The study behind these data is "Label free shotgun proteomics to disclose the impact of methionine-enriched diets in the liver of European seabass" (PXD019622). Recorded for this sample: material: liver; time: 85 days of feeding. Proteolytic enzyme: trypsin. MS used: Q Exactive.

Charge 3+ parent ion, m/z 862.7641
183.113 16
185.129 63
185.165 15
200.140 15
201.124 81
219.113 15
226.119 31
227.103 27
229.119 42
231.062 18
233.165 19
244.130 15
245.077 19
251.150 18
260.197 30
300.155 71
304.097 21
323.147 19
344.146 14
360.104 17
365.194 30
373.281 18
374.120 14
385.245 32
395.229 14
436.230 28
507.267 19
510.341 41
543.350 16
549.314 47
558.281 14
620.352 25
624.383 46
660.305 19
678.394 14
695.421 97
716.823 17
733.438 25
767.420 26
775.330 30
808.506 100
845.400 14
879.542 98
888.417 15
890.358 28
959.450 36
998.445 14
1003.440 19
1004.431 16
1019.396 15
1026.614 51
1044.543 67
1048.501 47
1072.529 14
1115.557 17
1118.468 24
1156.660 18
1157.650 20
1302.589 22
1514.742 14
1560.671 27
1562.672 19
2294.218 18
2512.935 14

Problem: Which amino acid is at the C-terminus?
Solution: Lysine (K)

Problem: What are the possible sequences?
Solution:
1) LADIDKDGMLDDEEFALANHLIK [0.99]

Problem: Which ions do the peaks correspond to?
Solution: y2 at 260.197, y3 at 373.281, y4 at 510.341, y5 at 624.383, y6 at 695.421, y7 at 808.506, y8 at 879.542, y9 at 1026.614, y13 at 1514.742, b2 at 185.129, b3 at 300.155, b9 at 959.450, b10 at 1072.529, b12 at 1302.589, b14 at 1560.671, y6-NH3 at 678.394, b4-H2O at 395.229, a10 at 1044.543, int DI-CO at 201.124, int FA at 219.113, int DI at 229.119, int DD at 231.062, int DK at 244.130, int DE at 245.077, int HL at 251.150, int DGM at 304.097, int ANH at 323.147, int DID at 344.146, int DDE at 360.104, int NHL at 365.194, int DEE at 374.120, int LANH at 436.230

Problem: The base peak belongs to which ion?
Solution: The peak at m/z 808.506 is assigned to y7, which represents the last 7 residues (LANHLIK), charge 1+.

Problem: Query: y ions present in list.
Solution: y2, y3, y4, y5, y6, y7, y8, y9 and y13.

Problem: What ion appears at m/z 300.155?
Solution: What appears at m/z 300.155 is b3, namely the first 3 residues (LAD), charge 1+.